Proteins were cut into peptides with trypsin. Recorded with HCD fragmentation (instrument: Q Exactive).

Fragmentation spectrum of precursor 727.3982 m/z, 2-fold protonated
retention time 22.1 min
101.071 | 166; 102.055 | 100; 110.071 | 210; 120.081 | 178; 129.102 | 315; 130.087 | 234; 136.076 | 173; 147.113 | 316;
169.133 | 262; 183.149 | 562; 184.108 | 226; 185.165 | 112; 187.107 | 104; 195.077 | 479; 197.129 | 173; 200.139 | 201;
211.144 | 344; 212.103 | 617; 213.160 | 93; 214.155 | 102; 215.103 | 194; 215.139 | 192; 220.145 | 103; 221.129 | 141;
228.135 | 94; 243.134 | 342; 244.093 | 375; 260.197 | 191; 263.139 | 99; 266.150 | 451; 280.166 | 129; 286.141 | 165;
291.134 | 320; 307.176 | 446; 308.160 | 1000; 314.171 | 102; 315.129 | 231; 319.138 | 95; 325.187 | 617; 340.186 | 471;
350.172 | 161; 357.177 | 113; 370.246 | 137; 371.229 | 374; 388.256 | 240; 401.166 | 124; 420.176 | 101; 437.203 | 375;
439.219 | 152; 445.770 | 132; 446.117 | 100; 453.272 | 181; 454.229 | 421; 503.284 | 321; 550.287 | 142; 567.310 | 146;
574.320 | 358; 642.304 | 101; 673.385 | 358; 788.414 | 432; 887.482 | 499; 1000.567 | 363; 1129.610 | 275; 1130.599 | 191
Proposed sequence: NPLELVDVADQLK
How sure: 99%
Next best: none in contention
Precursor mass error: -0.4 ppm
Share of listed intensity explained: 78%
Cleavages seen: 11 of 12
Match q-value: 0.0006
Residues whose order the peaks leave open: N1-P2
Interpreted peaks:
101.071 imm(Q)
102.055 imm(E)
129.102 y1-H2O+
130.087 y1-NH3+
147.113 y1+
183.149 int(PL-CO)
184.108 a2+
185.165 int(LV-CO)
187.107 int(VD-CO)
195.077 b2-NH3+
211.144 int(PL)
212.103 b2+
213.160 int(LV)
215.103 int(VD)
215.139 int(LE-CO)
243.134 int(LE)
244.093 int(DQ)
260.197 y2+
286.141 int(DVA)
307.176 b3-H2O+
308.160 b3-NH3+
314.171 int(VDV)
315.129 int(ADQ)
325.187 b3+
340.186 int(PLE)
357.177 int(DQL)
370.246 y3-H2O+
371.229 y3-NH3+
388.256 y3+
401.166 int(DVAD)
437.203 b4-NH3+
453.272 int(PLEL)
454.229 b4+
503.284 y4+
550.287 b5-NH3+
567.310 b5+
574.320 y5+
673.385 y6+
788.414 y7+
887.482 y8+
1000.567 y9+
1129.610 y10+